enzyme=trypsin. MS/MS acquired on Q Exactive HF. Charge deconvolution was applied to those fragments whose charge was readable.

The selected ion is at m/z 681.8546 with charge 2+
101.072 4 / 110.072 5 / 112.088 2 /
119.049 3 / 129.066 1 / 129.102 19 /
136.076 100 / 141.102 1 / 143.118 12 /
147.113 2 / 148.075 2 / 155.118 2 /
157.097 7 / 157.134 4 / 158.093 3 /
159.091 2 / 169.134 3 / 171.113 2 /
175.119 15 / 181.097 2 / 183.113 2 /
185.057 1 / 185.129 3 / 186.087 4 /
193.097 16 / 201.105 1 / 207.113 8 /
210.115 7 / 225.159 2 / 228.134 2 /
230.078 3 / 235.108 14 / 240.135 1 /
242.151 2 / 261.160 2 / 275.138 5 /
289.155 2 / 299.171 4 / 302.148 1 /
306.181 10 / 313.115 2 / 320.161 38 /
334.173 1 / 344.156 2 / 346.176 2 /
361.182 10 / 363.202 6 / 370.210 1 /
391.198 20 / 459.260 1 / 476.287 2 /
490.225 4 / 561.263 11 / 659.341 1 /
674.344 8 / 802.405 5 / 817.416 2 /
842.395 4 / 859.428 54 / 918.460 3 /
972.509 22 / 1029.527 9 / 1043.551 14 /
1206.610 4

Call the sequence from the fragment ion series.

The precursor's neutral mass is 1361.695 Da, given m/z 681.8546 and charge 2+.

The y series goes from the C-terminus, and its starting value is water plus a proton (19.018):
y1 175.119: +156.101 = R
y(n) 361.182: +186.063 = a gap that may be W, or A + D, or E + G (this step gives no order)
y(n) 490.225: +129.043 = E
y(n) 561.263: +71.038 = A
y(n) 674.344: +113.081 = L/I
y(n) 802.405: +128.061 = Q
y(n) 859.428: +57.023 = G
y(n) 972.509: +113.081 = L/I
y(n) 1043.551: +71.042 = A
y(n) 1206.610: +163.059 = Y
Between the last y ion and the whole peptide (MH+): 156.09 = a gap that may be R, or G + V (this step gives no order)

b ions in order from the N-terminus, measured from a proton (1.007):
b(n) 157.097: +156.090 = a gap that may be R, or G + V (this step gives no order)
b(n) 320.161: +163.064 = Y
b(n) 391.198: +71.037 = A

Together the steps give {156.090}YALGQLAE{186.063}R, with each open stretch written as its mass. Any L could be I.

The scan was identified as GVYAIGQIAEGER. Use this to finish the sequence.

GV accounts for the 156.090 gap (calc. 156.090).
GE accounts for the 186.063 gap (calc. 186.064).
Calculated mass 1361.694 Da; observed 1361.695 Da.

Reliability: firm, 99%
Fragment annotation: 101.072 -> Q immonium; 112.088 -> R-NH3 immonium; 129.102 -> a2; 136.076 -> Y immonium; 143.118 -> internal IG-CO; 157.097 -> b2; 157.134 -> internal AI-CO; 158.093 -> y1-NH3; 171.113 -> internal IG; 175.119 -> y1; 185.129 -> internal AI; 186.087 -> internal GQ; 207.113 -> internal YA-CO; 235.108 -> internal YA; 242.151 -> internal QI; 299.171 -> internal IGQ; 302.148 -> b3-H2O; 320.161 -> b3; 334.173 -> internal VYA; 344.156 -> y3-NH3; 361.182 -> y3; 363.202 -> a4; 370.210 -> internal AIGQ; 391.198 -> b4; 490.225 -> y4; 561.263 -> y5; 674.344 -> y6; 802.405 -> y7; 842.395 -> y8-NH3; 859.428 -> y8; 972.509 -> y9; 1043.551 -> y10; 1206.610 -> y11